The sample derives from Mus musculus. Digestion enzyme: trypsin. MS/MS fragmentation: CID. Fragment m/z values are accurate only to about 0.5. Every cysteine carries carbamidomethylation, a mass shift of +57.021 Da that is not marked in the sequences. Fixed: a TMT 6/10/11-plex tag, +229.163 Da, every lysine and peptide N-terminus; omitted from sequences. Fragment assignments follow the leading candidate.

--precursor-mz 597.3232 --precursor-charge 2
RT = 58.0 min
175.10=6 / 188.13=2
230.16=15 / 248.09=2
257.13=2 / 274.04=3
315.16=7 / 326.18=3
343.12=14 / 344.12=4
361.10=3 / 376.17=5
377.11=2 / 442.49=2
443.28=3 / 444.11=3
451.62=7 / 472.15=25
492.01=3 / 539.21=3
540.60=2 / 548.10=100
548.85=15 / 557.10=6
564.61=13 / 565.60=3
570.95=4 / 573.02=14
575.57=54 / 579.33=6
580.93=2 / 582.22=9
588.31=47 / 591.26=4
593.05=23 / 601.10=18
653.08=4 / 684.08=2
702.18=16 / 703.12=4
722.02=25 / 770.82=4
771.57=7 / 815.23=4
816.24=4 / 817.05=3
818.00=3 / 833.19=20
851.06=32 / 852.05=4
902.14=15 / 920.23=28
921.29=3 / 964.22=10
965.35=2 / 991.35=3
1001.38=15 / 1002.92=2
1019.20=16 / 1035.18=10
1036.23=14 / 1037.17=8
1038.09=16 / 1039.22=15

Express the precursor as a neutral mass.
Multiplying (m/z − 1.00728) by 2 gives a neutral mass of 1192.632 Da.

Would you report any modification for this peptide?
Negative.

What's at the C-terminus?
R (arginine).

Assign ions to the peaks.
175.10 -> y_1; 274.04 -> y_2; 361.10 -> y_3; 492.01 -> y_4; 593.05 -> y_5; 722.02 -> y_6; 851.06 -> y_7; 343.12 -> b_1; 472.15 -> b_2; 601.10 -> b_3; 702.18 -> b_4; 833.19 -> b_5; 920.23 -> b_6; 1019.20 -> b_7; 684.08 -> b_4-H2O; 815.23 -> b_5-H2O; 902.14 -> b_6-H2O; 1001.38 -> b_7-H2O; 315.16 -> a_1; 573.02 -> a_3; 991.35 -> a_7; 588.31 -> p-H2O^2+; 703.12 -> b_4 isotope; 852.05 -> y_7 isotope; 921.29 -> b_6 isotope

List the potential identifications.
{"IEETMSVR": "firm"}